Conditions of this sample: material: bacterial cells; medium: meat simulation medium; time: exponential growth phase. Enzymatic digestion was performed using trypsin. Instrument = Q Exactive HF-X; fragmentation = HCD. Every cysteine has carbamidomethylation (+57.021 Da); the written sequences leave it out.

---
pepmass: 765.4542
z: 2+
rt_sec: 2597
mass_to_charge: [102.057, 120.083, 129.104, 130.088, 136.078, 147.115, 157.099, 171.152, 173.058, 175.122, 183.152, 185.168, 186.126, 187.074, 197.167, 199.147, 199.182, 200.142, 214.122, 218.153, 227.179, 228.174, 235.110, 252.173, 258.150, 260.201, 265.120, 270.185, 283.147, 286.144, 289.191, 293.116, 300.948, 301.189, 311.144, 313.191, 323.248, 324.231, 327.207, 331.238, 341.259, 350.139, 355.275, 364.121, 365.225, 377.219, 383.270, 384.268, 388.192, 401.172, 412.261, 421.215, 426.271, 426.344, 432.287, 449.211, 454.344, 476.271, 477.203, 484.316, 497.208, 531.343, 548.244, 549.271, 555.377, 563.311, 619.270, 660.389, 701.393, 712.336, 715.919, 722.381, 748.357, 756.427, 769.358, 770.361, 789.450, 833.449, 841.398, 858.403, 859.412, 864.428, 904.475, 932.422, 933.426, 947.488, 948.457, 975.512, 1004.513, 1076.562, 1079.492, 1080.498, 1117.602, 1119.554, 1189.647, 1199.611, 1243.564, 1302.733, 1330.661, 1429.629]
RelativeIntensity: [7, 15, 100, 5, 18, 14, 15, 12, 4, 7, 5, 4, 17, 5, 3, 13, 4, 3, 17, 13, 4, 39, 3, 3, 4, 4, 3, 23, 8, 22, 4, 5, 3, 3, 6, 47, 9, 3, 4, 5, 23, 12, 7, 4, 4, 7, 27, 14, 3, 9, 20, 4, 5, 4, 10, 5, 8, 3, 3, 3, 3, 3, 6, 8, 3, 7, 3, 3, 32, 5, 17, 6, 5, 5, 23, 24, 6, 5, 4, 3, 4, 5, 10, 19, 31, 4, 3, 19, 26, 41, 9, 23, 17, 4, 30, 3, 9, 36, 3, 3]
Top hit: VKLLTADEEVTLAK (99%)
Modifications: none | Chemical formula: C68H120N16O23 | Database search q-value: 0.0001 | Source protein: RNA polymerase sigma factor SigA (sigA, A0A2R7ZZI4) | Position in protein: 114-127 | Taxon: Carnobacterium divergens | Order not fixed by the main ion series: E8-V10
Assigned peaks: 129.104 y1-H2O | 1076.562 y10 | 228.174 b2 | 1302.733 y12 | 1189.647 y11 | 341.259 b3 | 975.512 y9 | 715.919 y13^2 | 147.115 y1 | 218.153 y2 | 432.287 y4 | 904.475 y8 | 323.248 b3-H2O | 454.344 b4 | 102.057 immonium E | 355.275 int(KLL) | 789.450 y7 | 130.088 y1-NH3 | 331.238 y3 | 324.231 b3-NH3 | 200.142 y2-H2O
Probably co-isolated: VVNVIGNGNVSTDIK (2+), giving 199.147 b2 | 260.201 y2 | 313.191 b3 | 412.261 b4 | 563.311 y5 | 833.449 y8 | 947.488 y9 | 1004.513 y10 | 1117.602 y11